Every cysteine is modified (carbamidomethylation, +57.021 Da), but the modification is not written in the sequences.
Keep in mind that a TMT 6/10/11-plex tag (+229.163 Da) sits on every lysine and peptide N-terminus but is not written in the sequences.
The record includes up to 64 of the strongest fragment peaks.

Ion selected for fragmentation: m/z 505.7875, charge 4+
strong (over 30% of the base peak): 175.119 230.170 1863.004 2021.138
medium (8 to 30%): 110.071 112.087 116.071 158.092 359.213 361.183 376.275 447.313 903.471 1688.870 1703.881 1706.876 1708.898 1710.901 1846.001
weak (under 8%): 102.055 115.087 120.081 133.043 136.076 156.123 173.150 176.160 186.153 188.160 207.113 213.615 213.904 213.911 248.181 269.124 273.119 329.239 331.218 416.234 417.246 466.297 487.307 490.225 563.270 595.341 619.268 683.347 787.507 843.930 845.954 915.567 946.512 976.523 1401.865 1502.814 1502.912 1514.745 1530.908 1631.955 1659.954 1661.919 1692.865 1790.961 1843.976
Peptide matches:
1. EAKQEKEEADR (confident, 99%)
Formula: C77[13C]12H149N20[15N]3O29
Theoretical neutral mass: 2019.1205 Da
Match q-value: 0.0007
Organism: Homo sapiens
Precursor neutral mass: 2019.121 Da
Stretches of unproven order: A2-K3, A9-D10
Fragment ions: y1 175.119; intact tag 230.170; y1-17 158.092; b10 1846.001; immonium R-17 112.087; y3 361.183; b1 359.213; immonium E 102.055; b3 787.507; a1 331.218; b8 1659.954; y4 490.225; b7 1530.908; y10 1661.919; a8 1631.955; y10^4 416.234; y6 976.523; y2-17 273.119; b4 915.567; y5 619.268; b6 1401.865; a7 1502.912

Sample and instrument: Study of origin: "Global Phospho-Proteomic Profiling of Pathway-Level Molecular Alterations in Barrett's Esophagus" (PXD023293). The sample was prepared from Homo sapiens. Sample details: material: esophageal biopsy; multiplexed: Barrett's esophagus, paired adjacent normal and non-Barrett's control biopsies. Proteins were proteolysed with trypsin. These spectra were measured on Q Exactive HF-X. Where isotope peaks gave a fragment's charge, it was converted to its singly charged m/z.